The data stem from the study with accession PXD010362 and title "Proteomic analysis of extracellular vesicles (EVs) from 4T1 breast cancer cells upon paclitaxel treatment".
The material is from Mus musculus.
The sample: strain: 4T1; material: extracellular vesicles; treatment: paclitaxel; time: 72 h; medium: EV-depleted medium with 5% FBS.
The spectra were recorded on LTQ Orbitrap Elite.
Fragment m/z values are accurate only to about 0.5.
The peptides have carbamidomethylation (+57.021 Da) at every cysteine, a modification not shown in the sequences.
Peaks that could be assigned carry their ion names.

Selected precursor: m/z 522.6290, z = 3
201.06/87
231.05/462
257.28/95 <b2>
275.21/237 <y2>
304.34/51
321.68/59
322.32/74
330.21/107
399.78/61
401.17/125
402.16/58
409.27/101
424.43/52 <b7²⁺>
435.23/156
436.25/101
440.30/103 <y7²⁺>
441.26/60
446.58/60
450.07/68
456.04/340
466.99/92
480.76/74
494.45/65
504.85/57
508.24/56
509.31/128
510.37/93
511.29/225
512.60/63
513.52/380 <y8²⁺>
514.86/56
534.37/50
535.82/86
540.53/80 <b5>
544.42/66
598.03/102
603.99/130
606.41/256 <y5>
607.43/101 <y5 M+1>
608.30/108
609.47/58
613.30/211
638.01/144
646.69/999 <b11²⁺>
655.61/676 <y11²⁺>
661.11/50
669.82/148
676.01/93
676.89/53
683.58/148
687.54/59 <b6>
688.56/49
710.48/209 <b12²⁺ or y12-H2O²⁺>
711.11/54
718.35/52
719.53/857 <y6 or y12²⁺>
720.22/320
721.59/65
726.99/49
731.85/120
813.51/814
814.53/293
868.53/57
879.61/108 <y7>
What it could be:
  KKAVLFCLSEDKK (99%)
Mass error: +0.3 ppm
Residues whose order the peaks leave open: A3-L5, S9-D11